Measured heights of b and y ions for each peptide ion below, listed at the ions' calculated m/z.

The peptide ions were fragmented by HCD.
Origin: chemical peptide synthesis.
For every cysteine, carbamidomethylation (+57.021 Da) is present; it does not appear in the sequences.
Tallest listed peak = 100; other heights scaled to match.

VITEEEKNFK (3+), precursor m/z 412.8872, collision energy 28
147.113	5	y1
213.160	9	b2
294.181	3	y2
397.706	3	y6++
408.224	6	y3
462.227	10	y7++
512.751	100	y8++
536.319	5	y4
569.293	30	y9++
665.362	8	y5
794.404	22	y6
923.447	10	y7
1024.495	6	y8

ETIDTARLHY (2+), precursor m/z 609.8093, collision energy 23
182.081	37	y1
231.098	33	b2
319.140	15	y2
344.182	2	b3
380.709	5	y6++
432.224	5	y3
438.222	3	y7++
459.209	6	b4
494.764	32	y8++
519.272	100	b9++
545.288	18	y9++
560.256	2	b5
588.325	6	y4
659.362	13	y5
760.410	21	y6
787.394	5	b7
875.437	38	y7
900.479	21	b8
988.521	21	y8

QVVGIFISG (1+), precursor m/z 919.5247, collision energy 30
228.134	59	b2
327.203	38	b3
384.224	100	b4
497.308	51	b5
644.377	53	b6
757.461	14	b7

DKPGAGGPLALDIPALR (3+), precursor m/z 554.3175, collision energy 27
175.119	3	y1
228.650	18	y4++
244.129	8	b2
285.192	3	y5++
340.672	4	b8++
359.240	3	y3
397.214	4	b9++
399.248	2	y7++
432.732	11	b10++
456.293	100	y4
469.241	1	b5
489.274	3	b11++
539.835	1	y10++
546.788	12	b12++
569.377	24	y5
583.283	7	b7
603.330	1	b13++
684.404	55	y6
709.412	7	y15++
793.420	18	b9
797.488	18	y7
864.457	33	b10
868.525	10	y8
977.541	3	b11
981.609	1	y9
1092.568	23	b12
1205.652	2	b13

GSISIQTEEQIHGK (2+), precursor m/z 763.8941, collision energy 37
145.061	6	b2
147.113	3	y1
204.134	31	y2
258.145	10	b3
341.193	100	y3
345.177	31	b4
454.277	20	y4
458.261	1	b5
535.267	1	y9++
582.336	10	y5
711.378	17	y6
840.421	16	y7
941.469	44	y8
1069.527	20	y9
1182.611	12	y10
1269.643	12	y11

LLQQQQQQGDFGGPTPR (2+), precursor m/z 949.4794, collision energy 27
175.119	7	y1
227.175	16	b2
272.172	57	y2
355.234	31	b3
373.219	3	y3
470.272	20	y4
483.293	23	b4
527.294	34	y5
584.315	59	y6
611.351	25	b5
708.337	3	y13++
731.383	50	y7
739.410	22	b6
772.366	17	y14++
836.395	37	y15++
846.410	17	y8
867.468	16	b7
892.937	9	y16++
903.432	100	y9
995.527	14	b8
1031.490	80	y10
1159.549	83	y11
1167.575	10	b10
1287.608	73	y12
1314.644	6	b11
1371.665	5	b12
1415.666	57	y13
1428.687	2	b13
1543.725	38	y14
1626.787	3	b15
1671.783	6	y15

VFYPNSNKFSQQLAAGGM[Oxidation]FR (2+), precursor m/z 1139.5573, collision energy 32
175.119	9	y1
247.144	40	b2
322.187	6	y2
410.207	6	b3
583.266	17	y5
654.303	28	y6
725.340	26	y7
838.424	15	y8
934.957	100	y17++
966.483	17	y9
1016.489	49	y18++
1090.023	9	y19++
1094.541	13	y10
1097.542	6	b9
1181.573	40	y11
1328.642	30	y12
1456.737	11	y13
1570.779	6	y14
1771.854	11	y16
1868.907	9	y17

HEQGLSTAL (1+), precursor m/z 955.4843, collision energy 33
267.109	100	b2
395.167	24	b3
452.189	48	b4
565.273	65	b5
652.305	26	b6
689.383	9	y7
753.353	12	b7
824.390	19	b8